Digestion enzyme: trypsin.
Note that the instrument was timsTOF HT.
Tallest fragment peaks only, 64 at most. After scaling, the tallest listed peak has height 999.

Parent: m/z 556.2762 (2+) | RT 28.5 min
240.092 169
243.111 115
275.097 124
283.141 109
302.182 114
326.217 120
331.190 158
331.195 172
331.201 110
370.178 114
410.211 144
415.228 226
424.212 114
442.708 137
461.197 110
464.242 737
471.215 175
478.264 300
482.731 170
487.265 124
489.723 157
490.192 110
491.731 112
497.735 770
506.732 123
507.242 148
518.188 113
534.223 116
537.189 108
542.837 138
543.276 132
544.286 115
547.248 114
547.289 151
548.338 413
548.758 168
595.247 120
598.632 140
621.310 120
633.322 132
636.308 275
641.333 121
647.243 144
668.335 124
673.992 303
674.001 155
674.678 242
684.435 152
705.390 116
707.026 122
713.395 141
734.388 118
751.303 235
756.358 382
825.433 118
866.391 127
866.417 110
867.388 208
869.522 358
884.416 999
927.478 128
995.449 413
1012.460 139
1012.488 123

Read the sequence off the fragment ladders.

Precursor: m/z 556.2762; charge: 2+; neutral mass: 1110.538 Da.

y series, read from the C-terminus, starting from water plus a proton (19.018):
y? 331.195: +312.177 = a stretch of undetermined residues
y? 478.264: +147.069 = F
y? 641.333: +163.069 = Y
y? 756.358: +115.025 = D
y? 884.416: +128.058 = Q
y? 1012.460: +128.044 = Q
The gap from the last y ion to the whole peptide (MH+) is 99.09, which corresponds to V

So far the sequence reads VQQDYF[312.177], with masses in place of the unread parts.

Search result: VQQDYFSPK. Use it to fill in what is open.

312.177 Da is SPK, whose residues add up to 312.180.
Whole peptide: calculated 1110.535 Da, measured 1110.538.

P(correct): 99%
Fragment matches:
y3	331.195
y4	478.264
y5	641.333
y6	756.358
y7	884.416
y7++	442.708
y8	1012.460
y8++	506.732
b4	471.215
y7-H2O	866.391
y7-NH3	867.388
y8-NH3	995.449
y8-H2O++	497.735